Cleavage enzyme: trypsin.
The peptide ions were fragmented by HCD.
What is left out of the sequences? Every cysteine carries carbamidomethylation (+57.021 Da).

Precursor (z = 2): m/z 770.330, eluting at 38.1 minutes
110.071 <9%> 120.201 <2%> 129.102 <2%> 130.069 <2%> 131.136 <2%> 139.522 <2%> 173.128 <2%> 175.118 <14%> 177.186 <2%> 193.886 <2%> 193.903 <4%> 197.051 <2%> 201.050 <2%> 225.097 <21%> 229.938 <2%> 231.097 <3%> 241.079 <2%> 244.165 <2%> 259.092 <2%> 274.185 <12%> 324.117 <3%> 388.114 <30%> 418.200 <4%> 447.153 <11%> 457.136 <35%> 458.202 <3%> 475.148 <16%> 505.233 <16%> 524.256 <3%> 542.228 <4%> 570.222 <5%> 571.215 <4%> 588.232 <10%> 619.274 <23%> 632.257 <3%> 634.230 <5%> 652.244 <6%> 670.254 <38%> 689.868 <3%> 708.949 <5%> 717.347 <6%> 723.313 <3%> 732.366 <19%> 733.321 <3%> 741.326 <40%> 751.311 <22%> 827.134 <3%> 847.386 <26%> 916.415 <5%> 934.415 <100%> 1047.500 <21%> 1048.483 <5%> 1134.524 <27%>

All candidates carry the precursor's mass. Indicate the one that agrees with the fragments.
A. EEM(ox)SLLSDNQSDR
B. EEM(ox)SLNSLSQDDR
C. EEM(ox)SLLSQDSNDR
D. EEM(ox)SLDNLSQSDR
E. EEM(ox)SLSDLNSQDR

E, namely EEM(ox)SLSDLNSQDR. Matched b and y ion counts: 8 for A, 6 for B, 6 for C, 7 for D and 11 for E.

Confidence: near certain
Ions assigned: 934.415: y8, 388.114: b3-H2O, 1134.524: y10, 847.386: y7, 619.274: y5, 1047.500: y9, 732.366: y6, 475.148: b4-H2O, 505.233: y4, 175.118: y1, 588.232: b5-H2O, 916.415: y8-H2O, 418.200: y3, 231.097: a2, 524.256: y9++, 241.079: b2-H2O, 259.092: b2